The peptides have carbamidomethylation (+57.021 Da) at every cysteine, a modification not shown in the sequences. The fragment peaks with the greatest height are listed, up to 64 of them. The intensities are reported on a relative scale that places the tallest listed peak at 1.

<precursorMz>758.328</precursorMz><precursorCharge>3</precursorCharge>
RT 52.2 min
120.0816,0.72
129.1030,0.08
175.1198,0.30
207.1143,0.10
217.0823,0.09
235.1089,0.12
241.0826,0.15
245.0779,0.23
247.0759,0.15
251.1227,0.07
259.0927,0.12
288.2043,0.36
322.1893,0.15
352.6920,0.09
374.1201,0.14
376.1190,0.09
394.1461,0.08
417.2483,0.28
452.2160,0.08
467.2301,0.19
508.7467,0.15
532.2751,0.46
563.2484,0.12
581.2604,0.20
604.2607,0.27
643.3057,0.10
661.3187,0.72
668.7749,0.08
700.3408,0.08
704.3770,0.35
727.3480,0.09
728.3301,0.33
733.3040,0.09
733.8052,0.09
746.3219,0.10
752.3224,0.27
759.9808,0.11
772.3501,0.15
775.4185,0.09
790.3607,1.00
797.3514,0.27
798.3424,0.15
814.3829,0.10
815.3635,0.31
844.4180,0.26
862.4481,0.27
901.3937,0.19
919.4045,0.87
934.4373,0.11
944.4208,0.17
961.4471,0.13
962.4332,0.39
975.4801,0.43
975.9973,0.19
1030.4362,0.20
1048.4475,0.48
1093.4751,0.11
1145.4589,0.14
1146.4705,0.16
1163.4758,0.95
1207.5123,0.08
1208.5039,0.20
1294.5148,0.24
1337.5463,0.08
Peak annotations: 175.1198 (y1 +R), 288.2043 (y2 +I), 417.2483 (y3 +E), 532.2751 (y4 +D), 661.3187 (y5 +E), 790.3607 (y6 +E), 919.4045 (y7 +E), 1048.4475 (y8 +E), 1163.4758 (y9 +D), 1294.5148 (y10 +M), 643.3057 (y5-H2O), 772.3501 (y6-H2O), 901.3937 (y7-H2O), 1030.4362 (y8-H2O), 1145.4589 (y9-H2O), 452.2160 (b4-NH3), 581.2604 (b5-NH3), 727.3480 (b6-H2O), 728.3301 (b6-NH3), 814.3829 (b7-H2O), 815.3635 (b7-NH3), 961.4471 (b8-H2O), 962.4332 (b8-NH3), 1093.4751 (b9-NH3), 1207.5123 (b10-H2O), 1208.5039 (b10-NH3), 604.2607 (b10-H2O++), 1337.5463 (b11-NH3), 733.3040 (b12-H2O++), 752.3224 (parent-H2O+++), 207.1143 (internal-FS-CO), 217.0823 (internal-DE-CO), 235.1089 (internal-FS), 241.0826 (internal-EE-H2O), 245.0779 (internal-DE), 247.0759 (internal-MD), 259.0927 (internal-EE), 374.1201 (internal-DEE), 376.1190 (internal-MDE), 394.1461 (internal-FMD), 120.0816 (immonium F), 733.8052 (b12-H2O++ M+1), 1146.4705 (y9-H2O M+1)
Best hit: QPDKEFSFMDEEEEDEIR (confidence 0.99)
Modified residues: none | Molecular formula: C96H141N23O39S | Calculated mass: 2271.9478 Da | Bonds covered: 10 of 17 | Species: Homo sapiens | Observed mass: 2271.962 Da | Residues the ladder does not order: Q1-F8

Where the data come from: Organism(s): Homo sapiens. Peptides were produced with trypsin as the protease. Acquired with HCD fragmentation.